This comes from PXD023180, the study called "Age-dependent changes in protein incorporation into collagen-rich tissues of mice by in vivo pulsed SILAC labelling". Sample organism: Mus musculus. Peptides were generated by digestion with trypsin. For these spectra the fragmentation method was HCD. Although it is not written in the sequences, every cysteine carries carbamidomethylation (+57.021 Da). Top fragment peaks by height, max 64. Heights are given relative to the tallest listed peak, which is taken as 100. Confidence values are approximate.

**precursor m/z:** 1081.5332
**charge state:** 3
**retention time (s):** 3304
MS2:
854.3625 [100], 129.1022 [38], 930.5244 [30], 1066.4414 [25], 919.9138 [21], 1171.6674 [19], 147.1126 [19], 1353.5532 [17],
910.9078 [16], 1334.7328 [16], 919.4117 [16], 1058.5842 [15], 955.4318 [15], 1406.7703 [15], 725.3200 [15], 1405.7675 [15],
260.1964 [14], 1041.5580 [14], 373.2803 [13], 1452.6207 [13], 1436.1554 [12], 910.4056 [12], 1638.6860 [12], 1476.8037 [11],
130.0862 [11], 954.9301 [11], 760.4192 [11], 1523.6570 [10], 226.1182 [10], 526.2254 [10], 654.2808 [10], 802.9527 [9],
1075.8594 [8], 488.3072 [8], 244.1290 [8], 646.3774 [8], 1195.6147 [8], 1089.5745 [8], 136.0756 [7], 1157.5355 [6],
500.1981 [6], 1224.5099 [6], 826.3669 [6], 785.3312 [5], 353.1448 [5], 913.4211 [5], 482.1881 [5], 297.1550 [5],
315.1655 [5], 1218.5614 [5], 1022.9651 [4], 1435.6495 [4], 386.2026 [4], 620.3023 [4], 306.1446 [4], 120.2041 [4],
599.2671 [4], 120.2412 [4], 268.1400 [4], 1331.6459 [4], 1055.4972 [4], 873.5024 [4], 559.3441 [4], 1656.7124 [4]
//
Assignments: y1 147.1126; y2 260.1964; y3 373.2803; y4 488.3072; y5 559.3441; y6 646.3774; y7 760.4192; y8 873.5024; y9 930.5244; y10 1058.5842; y11 1171.6674; y12 1334.7328; y13 1405.7675; y14 1476.8037; y15++ 802.9527; b2 268.1400; b4 526.2254; b5 654.2808; b6 725.3200; b7 854.3625; b9 1066.4414; b11 1224.5099; b12 1353.5532; b13 1452.6207; b14 1523.6570; b15 1638.6860; b17++ 919.4117; b18++ 954.9301; b27++ 1435.6495; y1-H2O 129.1022; y1-NH3 130.0862; y10-NH3 1041.5580; b17-H2O++ 910.4056; a7 826.3669; parent-NH3+++ 1075.8594; internal DK 244.1290; internal AAY 306.1446; internal ADK 315.1655; internal ADKA 386.2026; internal PDGTE 500.1981; internal PDGTEV 599.2671; imm. Y 136.0756; b17-H2O++ 13C 910.9078; b17++ 13C 919.9138; b18++ 13C 955.4318; y13 13C 1406.7703; b27++ 13C 1436.1554
Top hit: [-17.0265]-QREEQAEPDGTEVADKAAYLQGLNSADLLK
Posterior probability: 0.99
Modifications: cyclisation to pyroglutamate on the N-terminus | Error: +1.2 ppm | Protein's organism: Mus musculus